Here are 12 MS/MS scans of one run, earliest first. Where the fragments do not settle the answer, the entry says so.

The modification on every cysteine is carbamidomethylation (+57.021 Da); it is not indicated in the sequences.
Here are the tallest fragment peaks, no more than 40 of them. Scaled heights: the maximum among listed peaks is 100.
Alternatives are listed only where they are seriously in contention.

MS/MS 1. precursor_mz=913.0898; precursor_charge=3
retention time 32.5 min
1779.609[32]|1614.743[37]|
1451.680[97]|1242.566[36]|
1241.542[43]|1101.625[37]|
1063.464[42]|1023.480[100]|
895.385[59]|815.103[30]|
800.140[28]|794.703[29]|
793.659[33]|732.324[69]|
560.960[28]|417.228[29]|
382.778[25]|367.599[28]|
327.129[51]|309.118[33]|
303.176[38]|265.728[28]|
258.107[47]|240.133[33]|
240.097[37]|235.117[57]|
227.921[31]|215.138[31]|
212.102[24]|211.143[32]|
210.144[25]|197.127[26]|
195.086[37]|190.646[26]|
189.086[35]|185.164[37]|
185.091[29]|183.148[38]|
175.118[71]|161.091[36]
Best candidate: STSSVQSSLVM[Oxidation]YPIW[Dioxidation]KYGNEEQR
Certainty: tentative
Precursor neutral mass: 2736.248 Da
Fragment annotation:
mz,ion
161.09,a2
175.12,y1
189.09,b2
258.11,b3-H2O
303.18,y2
732.32,y6
895.39,y7
1023.48,y8
1241.54,y9
1451.68,y11
1614.74,y12

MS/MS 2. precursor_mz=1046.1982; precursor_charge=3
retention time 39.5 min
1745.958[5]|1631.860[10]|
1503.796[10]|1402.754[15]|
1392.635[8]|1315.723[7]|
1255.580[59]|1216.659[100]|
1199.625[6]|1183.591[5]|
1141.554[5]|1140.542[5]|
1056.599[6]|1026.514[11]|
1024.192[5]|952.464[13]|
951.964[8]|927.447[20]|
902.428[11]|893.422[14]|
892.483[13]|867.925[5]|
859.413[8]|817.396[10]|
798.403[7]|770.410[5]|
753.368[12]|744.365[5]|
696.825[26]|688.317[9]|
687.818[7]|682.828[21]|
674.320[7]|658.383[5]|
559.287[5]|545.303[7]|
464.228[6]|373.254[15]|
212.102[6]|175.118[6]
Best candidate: [Acetyl]-ISDRGQVEVNDHLQTSVPNIYAIGDVVR
Certainty: fairly confident
Precursor neutral mass: 3135.573 Da
Fragment annotation:
mz,ion
175.12,y1
212.10,int PN
373.25,y3
464.23,b8++
545.30,y5
559.29,int PNIYA
658.38,y6
687.82,b12-H2O++
688.32,b12-NH3++
696.83,b12++
744.37,b13-H2O++
753.37,b13++
770.41,a7
798.40,b7
817.40,b14++
859.41,b15-NH3++
867.93,b15++
892.48,y8
902.43,b16-H2O++
927.45,b8
951.96,b17-H2O++
952.46,b17-NH3++
1026.51,b9
1140.54,b10
1141.55,b10 M+1
1199.63,y11-NH3
1216.66,y11
1255.58,b11
1315.72,y12
1392.64,b12
1402.75,y13
1503.80,y14
1631.86,y15

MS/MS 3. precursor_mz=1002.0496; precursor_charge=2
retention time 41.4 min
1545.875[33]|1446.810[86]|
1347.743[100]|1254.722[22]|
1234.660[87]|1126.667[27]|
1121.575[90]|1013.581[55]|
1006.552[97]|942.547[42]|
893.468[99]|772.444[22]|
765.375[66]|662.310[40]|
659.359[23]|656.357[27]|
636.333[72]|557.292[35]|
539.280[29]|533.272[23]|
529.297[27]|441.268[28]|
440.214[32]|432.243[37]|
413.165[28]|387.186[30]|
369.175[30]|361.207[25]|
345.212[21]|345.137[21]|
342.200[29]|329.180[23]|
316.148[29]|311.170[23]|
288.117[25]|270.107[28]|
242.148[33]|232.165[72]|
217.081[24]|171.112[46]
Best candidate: unknown
Precursor neutral mass: 2002.085 Da

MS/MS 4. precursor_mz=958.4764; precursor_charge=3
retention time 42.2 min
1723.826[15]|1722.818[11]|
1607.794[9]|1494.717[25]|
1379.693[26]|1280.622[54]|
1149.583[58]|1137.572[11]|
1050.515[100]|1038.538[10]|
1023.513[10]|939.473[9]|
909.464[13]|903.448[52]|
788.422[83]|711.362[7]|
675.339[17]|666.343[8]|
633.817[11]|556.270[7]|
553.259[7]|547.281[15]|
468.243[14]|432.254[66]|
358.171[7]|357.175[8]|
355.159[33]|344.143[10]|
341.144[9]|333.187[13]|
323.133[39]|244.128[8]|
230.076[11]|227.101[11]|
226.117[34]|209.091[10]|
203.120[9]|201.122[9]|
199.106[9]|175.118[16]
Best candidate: NN[Deamidated]KPTPEQLKDIDVMVFDLQDVGTR
Certainty: leaning
Other possibilities: N[Deamidated]NKPTPEQLKDIDVMVFDLQDVGTR - doubtful
Precursor neutral mass: 2872.407 Da
Fragment annotation for the first candidate:
mz,ion
175.12,y1
199.11,int PT
209.09,int PE-H2O
227.10,int PE
230.08,b2
244.13,int N[Deamidated]K
333.19,y3
341.14,b3-NH3
344.14,int DID
355.16,int PEQ
357.18,int DLQ
358.17,b3
432.25,y4
468.24,int PEQL
547.28,y5
553.26,int PTPEQ
556.27,b5
633.82,b11++
666.34,int PTPEQL
675.34,y6
711.36,int PEQLKD
788.42,y7
903.45,y8
1023.51,b9
1050.52,y9
1149.58,y10
1280.62,y11
1607.79,y14
1722.82,y15
1723.83,y15 M+1

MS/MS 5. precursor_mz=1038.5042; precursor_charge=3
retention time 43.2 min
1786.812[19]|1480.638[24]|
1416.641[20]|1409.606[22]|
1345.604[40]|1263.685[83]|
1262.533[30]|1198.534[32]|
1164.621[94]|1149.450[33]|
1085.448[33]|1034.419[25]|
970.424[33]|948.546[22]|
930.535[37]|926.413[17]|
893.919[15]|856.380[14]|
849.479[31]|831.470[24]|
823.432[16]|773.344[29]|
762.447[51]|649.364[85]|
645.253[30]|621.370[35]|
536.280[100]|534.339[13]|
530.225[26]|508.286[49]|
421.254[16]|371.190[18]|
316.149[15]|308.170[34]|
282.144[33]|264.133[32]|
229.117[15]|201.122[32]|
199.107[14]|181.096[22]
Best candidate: DIIGHILSVTDVPTTAAFLDNM[Oxidation]KDM[Dioxidation]GYK
Certainty: fairly confident
Precursor neutral mass: 3112.491 Da
Fragment annotation:
mz,ion
181.10,int PT-H2O
199.11,int PT
201.12,a2
229.12,b2
308.17,int IGH
316.15,int VTD
371.19,int PTTA
421.25,int IIGH
508.29,a5
530.23,y4
536.28,b5
621.37,a6
645.25,y5
649.36,b6
762.45,b7
773.34,y6
831.47,b8-H2O
849.48,b8
856.38,y7-CH4SO
930.54,b9-H2O
948.55,b9
970.42,y8-CH4SO
1034.42,y8
1085.45,y9-CH4SO
1149.45,y9
1164.62,b11
1198.53,y10-CH4SO
1262.53,y10
1263.69,b12
1345.60,y11-CH4SO
1409.61,y11
1416.64,y12-CH4SO
1480.64,y12
1786.81,y16-CH4SO

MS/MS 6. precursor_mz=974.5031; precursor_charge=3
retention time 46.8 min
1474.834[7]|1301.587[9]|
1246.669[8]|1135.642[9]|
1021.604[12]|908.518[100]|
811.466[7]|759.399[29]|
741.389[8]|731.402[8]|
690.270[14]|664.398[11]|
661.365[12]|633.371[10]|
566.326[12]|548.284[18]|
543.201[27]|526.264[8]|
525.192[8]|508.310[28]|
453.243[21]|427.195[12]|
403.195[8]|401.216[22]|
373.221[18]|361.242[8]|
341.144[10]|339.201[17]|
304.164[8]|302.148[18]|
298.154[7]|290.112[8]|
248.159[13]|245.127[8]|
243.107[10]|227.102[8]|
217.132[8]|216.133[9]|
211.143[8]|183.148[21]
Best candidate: KSW[Oxidation]LEVPENSDFPIQNIPFGVFLTK
Certainty: doubtful
Precursor neutral mass: 2920.487 Da
Fragment annotation:
mz,ion
183.15,int PI-CO
211.14,int PI
216.13,b2
217.13,int FP-CO
227.10,int PE
243.11,int QN
245.13,int FP
248.16,y2
290.11,int SW[Oxidation]
302.15,int PFG
304.16,int FGV
339.20,int PIQ
341.14,int PEN
361.24,y3
401.22,int PFGV
403.20,int SW[Oxidation]L
453.24,int PIQN
508.31,y4
543.20,int PENSD
548.28,int PFGVF
566.33,int PIQNI
661.37,int PFGVFL
664.40,y6
690.27,int PENSDF
731.40,a6
741.39,b6-H2O
759.40,b6
811.47,y7
908.52,y8
1021.60,y9
1135.64,y10
1246.67,y11-NH3
1301.59,b11

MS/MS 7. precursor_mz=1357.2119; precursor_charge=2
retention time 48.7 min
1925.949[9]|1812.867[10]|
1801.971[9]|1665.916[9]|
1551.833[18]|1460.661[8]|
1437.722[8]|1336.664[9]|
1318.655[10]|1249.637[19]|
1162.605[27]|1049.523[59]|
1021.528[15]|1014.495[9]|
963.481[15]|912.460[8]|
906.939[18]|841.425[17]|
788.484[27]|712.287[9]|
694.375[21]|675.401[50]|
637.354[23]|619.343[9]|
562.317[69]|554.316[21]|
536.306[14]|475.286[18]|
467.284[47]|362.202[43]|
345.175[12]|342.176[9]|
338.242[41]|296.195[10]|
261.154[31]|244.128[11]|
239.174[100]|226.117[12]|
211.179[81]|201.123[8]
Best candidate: [Delta:H(2)C(2)]-VIVESTGEAHISSTFNNIIISLTNK
Certainty: fairly confident
Precursor neutral mass: 2712.409 Da
Fragment annotation:
mz,ion
201.12,int IS
211.18,a2
239.17,b2
244.13,y2-NH3
261.15,y2
338.24,b3
342.18,int NNI
345.18,y3-NH3
362.20,y3
467.28,b4
475.29,y4
536.31,b5-H2O
554.32,b5
562.32,y5
637.35,b6-H2O
675.40,y6
694.38,b7-H2O
788.48,y7
841.43,b8
906.94,b17++
912.46,b9
963.48,b18++
1021.53,y19-NH3++
1049.52,b10
1162.61,b11
1249.64,b12
1318.66,b13-H2O
1336.66,b13
1437.72,b14
1551.83,y14
1801.97,y16
1812.87,b17
1925.95,b18

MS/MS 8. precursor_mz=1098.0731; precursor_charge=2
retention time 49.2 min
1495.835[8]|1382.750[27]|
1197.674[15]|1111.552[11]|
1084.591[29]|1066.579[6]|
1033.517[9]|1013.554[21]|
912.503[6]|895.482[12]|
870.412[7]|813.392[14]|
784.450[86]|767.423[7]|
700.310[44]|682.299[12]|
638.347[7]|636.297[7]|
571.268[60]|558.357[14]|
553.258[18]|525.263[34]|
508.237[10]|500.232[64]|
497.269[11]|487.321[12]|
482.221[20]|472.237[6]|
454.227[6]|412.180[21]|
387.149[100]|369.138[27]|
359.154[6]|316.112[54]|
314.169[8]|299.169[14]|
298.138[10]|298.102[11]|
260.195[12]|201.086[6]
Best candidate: [Acetyl]-TGDALAELGQLATQPEANIIK
Certainty: fairly confident
Precursor neutral mass: 2194.132 Da
Fragment annotation:
mz,ion
201.09,b2
260.20,y2
298.10,b3-H2O
298.14,int PEA
299.17,int LGQ
314.17,int LAE
316.11,b3
359.15,a4
369.14,b4-H2O
387.15,b4
412.18,int PEAN
472.24,a5
482.22,b5-H2O
487.32,y4
500.23,b5
525.26,int PEANI
553.26,b6-H2O
558.36,y5
571.27,b6
638.35,int PEANII
682.30,b7-H2O
700.31,b7
767.42,y7-NH3
784.45,y7
813.39,b8
870.41,b9
895.48,y8-NH3
912.50,y8
1013.55,y9
1066.58,y10-H2O
1084.59,y10
1111.55,b11
1197.67,y11
1382.75,y13
1495.84,y14

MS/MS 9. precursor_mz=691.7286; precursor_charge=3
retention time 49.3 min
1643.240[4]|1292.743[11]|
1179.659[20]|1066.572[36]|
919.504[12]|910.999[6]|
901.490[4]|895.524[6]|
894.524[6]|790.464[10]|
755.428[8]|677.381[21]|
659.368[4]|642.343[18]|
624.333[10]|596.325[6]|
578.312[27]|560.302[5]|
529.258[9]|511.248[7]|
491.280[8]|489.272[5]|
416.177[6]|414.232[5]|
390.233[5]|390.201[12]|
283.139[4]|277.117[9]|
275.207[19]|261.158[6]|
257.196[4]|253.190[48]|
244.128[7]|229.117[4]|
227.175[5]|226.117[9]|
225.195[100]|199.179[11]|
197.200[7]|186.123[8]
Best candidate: [Delta:H(2)C(2)]-ILLDDGKLIFEIVSTDKK
Certainty: fairly confident
Precursor neutral mass: 2072.164 Da
Fragment annotation:
mz,ion
186.12,int GK
199.18,int LL-CO
225.20,a2
227.18,int LL
229.12,int LD
244.13,int DK
253.19,b2
257.20,y2-H2O
261.16,int IF
275.21,y2
277.12,int FE
390.20,int IFE
390.23,y3
414.23,int DGKL
416.18,int DDGK
489.27,int FEIV
491.28,y4
560.30,y5-H2O
578.31,y5
596.33,b5
659.37,y6-H2O
677.38,y6
790.46,y7
894.52,b8
895.52,b8 M+1
901.49,y8-H2O
911.00,y16++
919.50,y8
1066.57,y9
1179.66,y10
1292.74,y11

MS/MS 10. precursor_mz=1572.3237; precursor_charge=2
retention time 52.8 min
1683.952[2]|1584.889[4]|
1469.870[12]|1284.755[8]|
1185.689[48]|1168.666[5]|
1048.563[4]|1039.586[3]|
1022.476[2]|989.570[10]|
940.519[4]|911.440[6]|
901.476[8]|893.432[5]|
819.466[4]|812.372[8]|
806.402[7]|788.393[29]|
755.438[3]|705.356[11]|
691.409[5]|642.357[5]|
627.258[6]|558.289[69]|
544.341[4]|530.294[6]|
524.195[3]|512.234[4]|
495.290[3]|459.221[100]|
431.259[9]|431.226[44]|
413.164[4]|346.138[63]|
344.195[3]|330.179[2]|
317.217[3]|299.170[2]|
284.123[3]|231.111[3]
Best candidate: [Delta:H(2)C(2)]-FGDIVFTIEPADEVDGKVPVGLQFINAVK
Certainty: fairly confident
Precursor neutral mass: 3142.633 Da
Fragment annotation:
mz,ion
231.11,b2
284.12,int PAD
299.17,int GLQ
317.22,y3
346.14,b3
413.16,int EPAD
431.23,a4
431.26,y4
459.22,b4
495.29,int PVGLQ
512.23,int PADEV
530.29,a5
544.34,y5
558.29,b5
627.26,int PADEVD
642.36,int PVGLQF
691.41,y6
705.36,b6
788.39,b7-H2O
806.40,b7
819.47,y7
901.48,b8-H2O
989.57,y9
1048.56,y20++
1168.67,y11-NH3
1185.69,y11
1284.76,y12
1469.87,y14
1584.89,y15
1683.95,y16

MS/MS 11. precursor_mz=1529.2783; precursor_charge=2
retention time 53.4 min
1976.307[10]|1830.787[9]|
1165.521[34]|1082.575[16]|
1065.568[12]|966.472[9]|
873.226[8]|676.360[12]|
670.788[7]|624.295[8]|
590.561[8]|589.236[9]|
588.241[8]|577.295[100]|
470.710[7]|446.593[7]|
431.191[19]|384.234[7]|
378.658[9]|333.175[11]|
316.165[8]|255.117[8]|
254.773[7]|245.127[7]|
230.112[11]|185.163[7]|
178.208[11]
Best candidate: LVTQGQIDNLIANGLEVISCGANVPFADK at M+1
Certainty: tentative
Other possibilities: LVTQGQIDNLIAN[Deamidated]GLEVISCGANVPFADK - doubtful
Precursor neutral mass: 3056.542 Da (M+1 peak)
Fragment annotation for the first candidate:
mz,ion
185.16,a2
230.11,int TQ
245.13,int PF
316.17,int PFA
333.18,y3
431.19,int PFAD
577.30,y5
676.36,y6
1082.58,b10
1165.52,y11

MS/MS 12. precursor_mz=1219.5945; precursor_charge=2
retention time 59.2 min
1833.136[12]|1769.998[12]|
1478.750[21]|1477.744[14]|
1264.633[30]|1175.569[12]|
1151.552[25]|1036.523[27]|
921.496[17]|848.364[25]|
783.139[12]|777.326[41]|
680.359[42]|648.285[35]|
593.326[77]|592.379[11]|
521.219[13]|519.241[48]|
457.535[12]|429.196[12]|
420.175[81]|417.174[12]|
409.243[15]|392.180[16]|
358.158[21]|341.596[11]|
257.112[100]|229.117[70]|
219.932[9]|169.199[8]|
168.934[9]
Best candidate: [Acetyl]-DVYVEEALNVLDDLQSPSYVK
Certainty: fairly confident
Precursor neutral mass: 2437.174 Da
Fragment annotation:
mz,ion
229.12,a2
257.11,b2
358.16,int VEE
392.18,a3
409.24,y3
420.18,b3
429.20,int VEEA
519.24,b4
521.22,int YVEE
593.33,y5
648.29,b5
680.36,y6
777.33,b6
848.36,b7
921.50,y8
1036.52,y9
1151.55,y10
1264.63,y11
1477.74,y13
1478.75,y13 M+1

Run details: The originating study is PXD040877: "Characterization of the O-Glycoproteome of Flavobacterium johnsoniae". The biological source of the sample is Flavobacterium johnsoniae UW101. Experimental condition: strain: UW101; material: soluble fraction; extract: SDS-PAGE gel bands, trypsin digest. Proteolysis: trypsin. Measured on Orbitrap Fusion Lumos.